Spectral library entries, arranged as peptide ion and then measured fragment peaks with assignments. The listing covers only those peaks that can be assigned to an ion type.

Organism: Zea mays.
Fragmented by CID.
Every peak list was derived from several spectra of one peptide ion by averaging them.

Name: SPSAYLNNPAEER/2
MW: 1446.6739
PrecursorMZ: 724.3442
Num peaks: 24
272.118 11 b3
304.155 9 y2
325.145 22 b4-H2O
343.155 22 b4
419.185 7 int. PSAY
433.195 7 y3
478.221 22 a5
488.206 12 b5-H2O
504.233 6 y4
506.216 42 b5
591.304 12 a6
601.284 75 y5
619.300 29 b6
680.818 31 y12++
698.303 6 y6-NH3
715.327 63 y6
733.339 16 b7
812.343 8 y7-NH3
829.367 100 y7
847.382 16 b8
942.449 81 y8
1105.513 54 y9
1176.549 16 y10
1263.580 18 y11
Est. probability: 99%